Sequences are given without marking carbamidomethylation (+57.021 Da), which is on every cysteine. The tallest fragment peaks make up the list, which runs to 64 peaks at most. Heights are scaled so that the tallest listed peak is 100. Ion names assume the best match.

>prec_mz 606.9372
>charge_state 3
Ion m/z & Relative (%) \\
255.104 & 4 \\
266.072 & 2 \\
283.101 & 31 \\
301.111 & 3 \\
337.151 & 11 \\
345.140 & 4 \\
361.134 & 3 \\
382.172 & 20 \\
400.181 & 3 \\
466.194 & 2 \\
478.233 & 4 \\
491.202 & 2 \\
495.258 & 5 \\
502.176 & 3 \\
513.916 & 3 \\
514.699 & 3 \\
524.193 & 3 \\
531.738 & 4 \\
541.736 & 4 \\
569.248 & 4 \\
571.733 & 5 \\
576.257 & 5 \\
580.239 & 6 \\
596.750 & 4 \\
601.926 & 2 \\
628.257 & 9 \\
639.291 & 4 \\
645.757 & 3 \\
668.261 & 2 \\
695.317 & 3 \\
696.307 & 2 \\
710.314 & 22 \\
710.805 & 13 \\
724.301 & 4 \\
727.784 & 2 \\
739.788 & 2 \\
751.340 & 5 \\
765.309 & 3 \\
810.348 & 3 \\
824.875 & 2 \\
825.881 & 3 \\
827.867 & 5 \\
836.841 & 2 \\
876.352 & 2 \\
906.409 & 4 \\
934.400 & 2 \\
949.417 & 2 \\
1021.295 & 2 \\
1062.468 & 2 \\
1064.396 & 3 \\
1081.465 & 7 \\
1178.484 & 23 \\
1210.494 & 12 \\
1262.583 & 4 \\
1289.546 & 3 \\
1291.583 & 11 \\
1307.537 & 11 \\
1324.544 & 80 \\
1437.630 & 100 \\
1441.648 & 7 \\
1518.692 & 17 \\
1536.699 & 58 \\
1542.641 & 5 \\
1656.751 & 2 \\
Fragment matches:
- y12, 1437.630
- y11, 1324.544
- y13, 1536.699
- b3, 283.101
- y12-H2O 2+, 710.314
- b4, 382.172
- y13-H2O, 1518.692
- y12-NH3 2+, 710.805
- y10, 1210.494
- y11-NH3, 1307.537
- y5, 628.257
- y9, 1081.465
- b5, 495.258
- b15-NH3 2+, 827.867
- y10-H2O 2+, 596.750
- a3, 255.104
- b5-NH3, 478.233
- int NET, 345.140
- y6, 765.309
- y4, 491.202
- y7-NH3, 876.352
- b3-NH3, 266.072
Potential peptides:
  D(-h2o)GQVINETSQHHDDLE, probability 60%
  something unlisted, probability 40%

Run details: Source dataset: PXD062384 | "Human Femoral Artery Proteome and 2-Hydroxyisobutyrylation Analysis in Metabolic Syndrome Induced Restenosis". The sample is from Homo sapiens. Proteins were digested with trypsin. The mass spectrometer used for acquisition was timsTOF Pro. Fragments with a clear isotope pattern were recalculated as singly charged ions.